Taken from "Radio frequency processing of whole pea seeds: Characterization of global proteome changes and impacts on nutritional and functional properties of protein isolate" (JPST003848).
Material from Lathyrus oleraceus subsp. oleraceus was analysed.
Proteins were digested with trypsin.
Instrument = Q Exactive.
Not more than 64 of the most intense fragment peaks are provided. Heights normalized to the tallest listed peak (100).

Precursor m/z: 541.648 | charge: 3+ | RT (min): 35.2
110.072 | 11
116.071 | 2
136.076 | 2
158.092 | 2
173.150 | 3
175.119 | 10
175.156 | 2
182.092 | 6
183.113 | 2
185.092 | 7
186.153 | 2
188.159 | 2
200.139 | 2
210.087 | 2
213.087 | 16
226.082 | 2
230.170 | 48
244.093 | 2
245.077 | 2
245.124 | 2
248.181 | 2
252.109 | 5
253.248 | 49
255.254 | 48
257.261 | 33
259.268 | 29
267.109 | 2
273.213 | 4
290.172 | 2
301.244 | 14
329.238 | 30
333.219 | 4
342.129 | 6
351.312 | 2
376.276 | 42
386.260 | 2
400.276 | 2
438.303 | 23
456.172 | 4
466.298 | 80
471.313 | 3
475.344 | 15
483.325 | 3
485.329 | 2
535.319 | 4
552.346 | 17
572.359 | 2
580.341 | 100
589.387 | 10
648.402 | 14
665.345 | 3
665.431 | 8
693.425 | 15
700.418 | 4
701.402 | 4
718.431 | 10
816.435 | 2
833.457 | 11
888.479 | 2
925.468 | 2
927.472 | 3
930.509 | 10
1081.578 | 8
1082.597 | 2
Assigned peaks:
376.28	y1 +K[+229.1629]
475.34	y2 +V
589.39	y3 +N
718.43	y4 +E
833.46	y5 +D
930.51	y6 +P
329.24	b1 +[+229.1629]-V
466.30	b2 +H
580.34	b3 +N
693.43	b4 +L
572.36	y3-NH3
700.42	y4-H2O
701.40	y4-NH3
816.44	y5-NH3
888.48	b6-NH3
301.24	a1
438.30	a2
552.35	a3
665.43	a4
185.09	internal PD-CO
213.09	internal PD
226.08	internal EN-H2O
244.09	internal EN
245.08	internal DE
252.11	internal HN
342.13	internal PDE
456.17	internal PDEN
110.07	imm(H)
230.17	cleaved tag
Suggested sequence: [+229.1629]-VHNLPDENVK[+229.1629] (confidence 99%)
PTMs: a TMT 6/10/11-plex tag on the N-terminus and a TMT 6/10/11-plex tag on K10
Elemental formula: C66[13C]8H121N17[15N]2O21
Protein's organism: Pisum sativum
Precursor neutral mass: 1621.922 Da